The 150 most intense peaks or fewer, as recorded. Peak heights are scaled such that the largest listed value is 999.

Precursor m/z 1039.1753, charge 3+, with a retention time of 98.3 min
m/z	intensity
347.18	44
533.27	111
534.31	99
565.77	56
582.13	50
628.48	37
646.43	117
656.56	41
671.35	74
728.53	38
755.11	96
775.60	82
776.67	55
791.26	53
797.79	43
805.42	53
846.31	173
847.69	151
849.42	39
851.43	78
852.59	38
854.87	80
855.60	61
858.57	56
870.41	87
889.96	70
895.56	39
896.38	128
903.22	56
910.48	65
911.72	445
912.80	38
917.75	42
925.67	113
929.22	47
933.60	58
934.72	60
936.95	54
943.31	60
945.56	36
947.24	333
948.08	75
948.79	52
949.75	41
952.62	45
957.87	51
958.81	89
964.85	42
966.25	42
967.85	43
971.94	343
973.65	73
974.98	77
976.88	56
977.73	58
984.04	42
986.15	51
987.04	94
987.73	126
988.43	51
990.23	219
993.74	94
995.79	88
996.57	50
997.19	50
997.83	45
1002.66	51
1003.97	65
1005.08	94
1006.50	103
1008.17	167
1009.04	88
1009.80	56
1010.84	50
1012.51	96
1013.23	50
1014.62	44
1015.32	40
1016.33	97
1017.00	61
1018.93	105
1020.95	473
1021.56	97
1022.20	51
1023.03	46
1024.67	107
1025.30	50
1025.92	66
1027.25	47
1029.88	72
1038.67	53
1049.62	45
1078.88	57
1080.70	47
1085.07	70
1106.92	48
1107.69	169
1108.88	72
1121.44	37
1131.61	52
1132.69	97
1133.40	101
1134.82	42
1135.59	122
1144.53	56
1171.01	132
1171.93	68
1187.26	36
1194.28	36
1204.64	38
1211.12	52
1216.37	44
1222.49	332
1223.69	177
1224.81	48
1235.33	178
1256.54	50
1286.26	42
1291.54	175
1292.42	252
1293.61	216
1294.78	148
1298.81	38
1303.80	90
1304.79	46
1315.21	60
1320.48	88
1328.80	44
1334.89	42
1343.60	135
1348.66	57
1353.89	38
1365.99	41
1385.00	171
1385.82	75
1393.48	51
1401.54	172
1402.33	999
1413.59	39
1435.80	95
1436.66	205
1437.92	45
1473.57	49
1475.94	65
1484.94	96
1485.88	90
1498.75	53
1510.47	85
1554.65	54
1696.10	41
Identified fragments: 347.18 y3 +TVK, 533.27 y5 +GE, 646.43 y6 +L, 775.60 y7 +E, 846.31 y8 +A, 1107.69 y10 +C[Carbamidomethyl]T, 1222.49 y11 +D, 1132.69 y20^2, 1303.80 y22^2 +WR, 1401.54 y24^2 +PV, 851.43 b7, 854.87 b14^2, 911.72 b15^2 +L, 1171.01 b20^2, 1235.33 b21^2 +E, 1291.54 b22^2 +L, 1320.48 b23^2 +G, 1385.00 b24^2 +E, 1484.94 b26^2 +TV, 947.24 y9 or b16^2, 852.59 b7 isotope, 1108.88 y10 isotope
Leading candidate: LAQPVWRPPEFEEELADC[Carbamidomethyl]TAELGETVK at M+1
How sure: 0.60
Competing matches: LAQ[Deamidated]PVWRPPEFEEELADC[Carbamidomethyl]TAELGETVK - 0.10; something unlisted - 0.30

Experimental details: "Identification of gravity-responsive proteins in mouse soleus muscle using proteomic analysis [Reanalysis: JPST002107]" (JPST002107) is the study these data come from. The sample is from Mus musculus. Digestion of the proteins employed trypsin. Fragment spectra were generated by CID and measured on LTQ Orbitrap Elite. Fragment m/z values are accurate only to about 0.5.